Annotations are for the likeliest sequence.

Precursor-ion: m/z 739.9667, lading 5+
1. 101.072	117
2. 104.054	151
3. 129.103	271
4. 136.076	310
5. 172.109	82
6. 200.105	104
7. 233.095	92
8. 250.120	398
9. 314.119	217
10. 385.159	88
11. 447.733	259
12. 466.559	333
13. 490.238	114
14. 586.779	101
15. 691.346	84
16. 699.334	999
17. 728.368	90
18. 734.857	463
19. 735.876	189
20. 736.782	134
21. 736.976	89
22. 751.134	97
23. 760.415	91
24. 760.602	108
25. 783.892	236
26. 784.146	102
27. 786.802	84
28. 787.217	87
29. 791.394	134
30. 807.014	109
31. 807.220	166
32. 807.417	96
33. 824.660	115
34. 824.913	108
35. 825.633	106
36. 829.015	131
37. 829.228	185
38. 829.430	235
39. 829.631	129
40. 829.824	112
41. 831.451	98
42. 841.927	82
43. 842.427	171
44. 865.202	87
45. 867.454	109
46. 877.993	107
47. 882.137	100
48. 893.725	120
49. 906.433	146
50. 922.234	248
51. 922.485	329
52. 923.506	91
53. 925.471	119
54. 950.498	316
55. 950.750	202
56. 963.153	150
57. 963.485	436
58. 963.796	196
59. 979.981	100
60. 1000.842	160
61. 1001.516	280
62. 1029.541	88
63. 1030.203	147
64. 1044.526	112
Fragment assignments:
447.733	y(8)^2
586.779	y(10)^2
699.334	y(12)^2
466.559	y(12)^3
734.857	y(13)^2
490.238	y(13)^3
791.394	y(14)^2
841.927	y(15)^2
906.433	y(16)^2
979.981	y(17)^2
691.346	y(18)^3
963.153	y(25)^3
1000.842	y(26)^3
1044.526	y(27)^3
200.105	b(2)
314.119	b(3)-17
385.159	b(4)-17
101.072	a(1)
172.109	a(2)
104.054	immonium M
136.076	immonium Y
963.485	y(25)^3 isotope
Candidates, best first: {"QAMAYMLDEDTVKKLFETIAPQYDGRQGGYTR": "90%"}
Chemical formula: C162H251N43O52S2
Monoisotopic mass: 3694.7760 Da
Precursor mass error: +5.7 ppm
Matched intensity: 43%
From protein: Large ribosomal subunit protein bL17 (rplQ, A0A8S0W6V1)
Position in protein: 61-92
Species: Acididesulfobacillus acetoxydans
Residues whose order the peaks leave open: Q1-A2, M3-Y5, D8-K14, P21-Q22, Y23-D24, G25-R32

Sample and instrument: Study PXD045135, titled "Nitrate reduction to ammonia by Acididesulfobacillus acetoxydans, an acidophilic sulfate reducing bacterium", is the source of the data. The analysed material came from Acididesulfobacillus acetoxydans. Sample conditions: strain: DSM 29876; material: cells; medium: anoxic basal medium with glycerol and yeast extract; time: mid-exponential phase; treatment: sulfate as electron acceptor (20 mM sulfate). Proteins were digested with trypsin. MS/MS on Orbitrap Exploris 480, fragmentation by HCD.